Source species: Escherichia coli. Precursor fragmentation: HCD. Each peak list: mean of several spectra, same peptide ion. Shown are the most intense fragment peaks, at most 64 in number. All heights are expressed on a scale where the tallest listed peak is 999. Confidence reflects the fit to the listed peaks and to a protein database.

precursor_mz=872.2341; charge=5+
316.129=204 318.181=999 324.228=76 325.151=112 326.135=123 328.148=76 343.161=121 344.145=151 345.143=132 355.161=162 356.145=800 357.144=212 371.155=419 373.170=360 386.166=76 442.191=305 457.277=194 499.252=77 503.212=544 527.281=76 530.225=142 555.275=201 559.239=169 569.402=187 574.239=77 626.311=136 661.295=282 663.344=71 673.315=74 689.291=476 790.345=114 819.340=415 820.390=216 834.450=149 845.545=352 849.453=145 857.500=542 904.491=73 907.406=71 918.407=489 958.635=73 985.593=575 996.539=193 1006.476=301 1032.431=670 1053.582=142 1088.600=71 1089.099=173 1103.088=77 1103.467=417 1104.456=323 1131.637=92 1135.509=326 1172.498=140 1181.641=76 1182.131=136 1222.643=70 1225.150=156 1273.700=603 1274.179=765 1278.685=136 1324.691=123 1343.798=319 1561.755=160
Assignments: 318.18 -> b3, 326.14 -> EVD-H2O internal, 343.16 -> TPSG internal, 344.15 -> EVD internal, 345.14 -> SGEA internal, 356.15 -> PEE internal, 357.14 -> PEE internal 13C, 371.16 -> PSGE internal, 373.17 -> VDAS internal, 442.19 -> PSGEA internal, 457.28 -> y4, 503.21 -> PEEF internal, 530.23 -> WEVD internal, 555.28 -> PSGEAL internal, 663.34 -> y11-H2O^2, 673.32 -> b6, 689.29 -> PEEFW internal, 820.39 -> b7, 857.50 -> y7, 985.59 -> y8, 1006.48 -> b8, 1053.58 -> y18^2, 1089.10 -> y19^2, 1135.51 -> b9, 1182.13 -> y21^2, 1274.18 -> y23^2, 1324.69 -> y24^2
Leading candidate: AFVPEEFWEVDASTTTPSGEALALQVTHQN[Deamidated]DKPFRPVNK (0.90)
Modified residues: deamidation on N30
Elemental formula: C196H294N50O63
Explained intensity: 55%
Protein match: DNA topoisomerase 1 (topA, P06612)